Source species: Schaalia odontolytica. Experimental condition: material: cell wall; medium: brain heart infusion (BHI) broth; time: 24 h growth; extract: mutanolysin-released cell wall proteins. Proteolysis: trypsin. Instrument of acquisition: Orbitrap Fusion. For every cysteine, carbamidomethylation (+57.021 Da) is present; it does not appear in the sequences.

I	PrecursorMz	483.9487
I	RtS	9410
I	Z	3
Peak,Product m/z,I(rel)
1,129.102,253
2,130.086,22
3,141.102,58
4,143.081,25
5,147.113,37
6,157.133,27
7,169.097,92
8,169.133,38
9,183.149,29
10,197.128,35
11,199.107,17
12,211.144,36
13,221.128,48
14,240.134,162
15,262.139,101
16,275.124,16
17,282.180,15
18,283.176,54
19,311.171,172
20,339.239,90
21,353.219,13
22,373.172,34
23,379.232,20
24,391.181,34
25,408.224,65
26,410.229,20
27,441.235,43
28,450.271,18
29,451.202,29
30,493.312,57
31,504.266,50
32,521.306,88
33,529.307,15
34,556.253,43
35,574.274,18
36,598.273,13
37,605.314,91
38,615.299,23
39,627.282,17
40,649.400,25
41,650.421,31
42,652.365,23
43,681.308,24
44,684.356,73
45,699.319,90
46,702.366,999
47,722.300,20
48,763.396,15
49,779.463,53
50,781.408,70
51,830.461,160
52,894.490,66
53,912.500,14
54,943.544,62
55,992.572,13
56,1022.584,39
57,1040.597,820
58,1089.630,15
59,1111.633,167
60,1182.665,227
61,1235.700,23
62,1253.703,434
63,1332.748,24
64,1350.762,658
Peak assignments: 129.102 -> y(1)-H2O | 130.086 -> y(1)-NH3 | 141.102 -> int(PA-CO) | 143.081 -> int(AA) | 147.113 -> y(1) | 169.097 -> int(PA) | 169.133 -> a(2) | 183.149 -> int(PL-CO) | 197.128 -> b(2) | 199.107 -> int(PT) | 211.144 -> int(PL) | 240.134 -> int(PAA) | 262.139 -> y(2) | 282.180 -> int(APL) | 311.171 -> int(PAAA) | 339.239 -> int(PLK) | 353.219 -> int(AAPL) | 373.172 -> y(3)-H2O | 391.181 -> y(3) | 408.224 -> int(PAAAP) | 441.235 -> int(PTIE) | 504.266 -> y(4) | 521.306 -> int(PAAAPL) | 605.314 -> y(5) | 650.421 -> int(PLKPTI) | 652.365 -> b(13)²⁺ | 684.356 -> y(6)-H2O | 702.366 -> y(6) | 830.461 -> y(7) | 943.544 -> y(8) | 1022.584 -> y(9)-H2O | 1040.597 -> y(9) | 1111.633 -> y(10) | 1182.665 -> y(11) | 1235.700 -> y(12)-H2O | 1253.703 -> y(12) | 1332.748 -> y(13)-H2O | 1350.762 -> y(13)
Best candidate: VPAAAPLKPTIEDK
P(correct): 99%
Calculated mass: 1448.8239 Da
Error: +0.3 ppm
Explained intensity: 87%
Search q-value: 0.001
Precursor neutral mass: 1448.824 Da
Order not fixed by the main ion series: none